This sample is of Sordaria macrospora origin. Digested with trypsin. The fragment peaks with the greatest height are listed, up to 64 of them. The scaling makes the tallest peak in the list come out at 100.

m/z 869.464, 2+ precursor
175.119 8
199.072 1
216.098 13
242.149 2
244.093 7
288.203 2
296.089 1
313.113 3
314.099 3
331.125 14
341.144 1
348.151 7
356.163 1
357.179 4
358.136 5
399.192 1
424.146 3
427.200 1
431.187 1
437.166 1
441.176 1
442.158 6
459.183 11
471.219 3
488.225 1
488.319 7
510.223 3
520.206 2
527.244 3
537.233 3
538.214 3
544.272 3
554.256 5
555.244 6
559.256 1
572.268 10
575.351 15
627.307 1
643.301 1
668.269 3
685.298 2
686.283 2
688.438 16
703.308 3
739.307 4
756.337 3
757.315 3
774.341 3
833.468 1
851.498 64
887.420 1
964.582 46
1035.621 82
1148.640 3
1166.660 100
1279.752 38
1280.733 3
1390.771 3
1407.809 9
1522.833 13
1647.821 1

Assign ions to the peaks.
175.119,y1 +R
288.203,y2 +I
488.319,y4 +SL
575.351,y5 +S
688.438,y6 +L
851.498,y7 +Y
964.582,y8 +I
1035.621,y9 +A
1166.660,y10 +M
1279.752,y11 +L
1407.809,y12 +Q
1522.833,y13 +D
216.098,b2 +TN
331.125,b3 +D
459.183,b4 +Q
572.268,b5 +L
703.308,b6 +M
774.341,b7 +A
1148.640,y10-H2O
1390.771,y12-NH3
199.072,b2-NH3
313.113,b3-H2O
314.099,b3-NH3
441.176,b4-H2O
442.158,b4-NH3
554.256,b5-H2O
555.244,b5-NH3
685.298,b6-H2O
686.283,b6-NH3
756.337,b7-H2O
757.315,b7-NH3
431.187,a4
544.272,a5
242.149,internal QL
244.093,internal DQ
357.179,internal DQL
358.136,internal NDQ
471.219,internal NDQL

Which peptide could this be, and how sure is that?
1. TNDQLMAIYLSSLIR [99%]

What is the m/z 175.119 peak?
Ion: y1. m/z: 175.119. Corresponds to the last residue (R), charge 1+.